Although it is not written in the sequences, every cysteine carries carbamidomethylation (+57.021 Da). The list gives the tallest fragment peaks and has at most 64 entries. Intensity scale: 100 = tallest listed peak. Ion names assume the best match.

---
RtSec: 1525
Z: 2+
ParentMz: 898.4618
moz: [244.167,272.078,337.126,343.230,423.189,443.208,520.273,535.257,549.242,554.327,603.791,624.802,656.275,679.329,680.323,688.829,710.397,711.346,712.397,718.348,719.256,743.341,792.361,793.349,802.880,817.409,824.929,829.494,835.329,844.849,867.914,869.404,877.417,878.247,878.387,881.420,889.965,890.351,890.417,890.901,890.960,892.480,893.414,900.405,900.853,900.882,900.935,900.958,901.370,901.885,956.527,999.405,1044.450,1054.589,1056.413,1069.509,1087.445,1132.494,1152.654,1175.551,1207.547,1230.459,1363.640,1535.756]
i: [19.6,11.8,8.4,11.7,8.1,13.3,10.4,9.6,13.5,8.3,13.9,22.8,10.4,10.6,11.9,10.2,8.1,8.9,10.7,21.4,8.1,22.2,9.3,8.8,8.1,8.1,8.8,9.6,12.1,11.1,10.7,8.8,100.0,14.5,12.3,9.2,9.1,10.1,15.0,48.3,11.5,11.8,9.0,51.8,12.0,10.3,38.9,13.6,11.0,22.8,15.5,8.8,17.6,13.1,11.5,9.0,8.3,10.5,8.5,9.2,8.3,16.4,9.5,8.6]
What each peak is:
y2+ +PK 244.17
y3+ +V 343.23
y9+ 956.53
y11+ +VP 1152.65
b13-H2O++ 718.35
b14-NH3+ 1535.76
precursor-NH3++ 889.97
Leading candidate: KEEEQVPEQGLVSVPK
Confidence: 0.90
Next best: none close
PTMs: none; Monoisotopic mass: 1794.9363 Da; Explained intensity: 10%; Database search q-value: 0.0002; Observed mass: 1794.909 Da

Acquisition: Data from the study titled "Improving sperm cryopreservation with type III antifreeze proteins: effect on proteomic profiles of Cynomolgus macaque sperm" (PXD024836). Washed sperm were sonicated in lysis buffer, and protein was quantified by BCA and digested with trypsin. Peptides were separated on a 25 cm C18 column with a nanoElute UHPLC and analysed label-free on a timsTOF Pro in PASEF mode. Conditions of this sample: organism: Macaca fascicularis; material: sperm. Peptides were generated by digestion with trypsin. The instrument used was timsTOF Pro.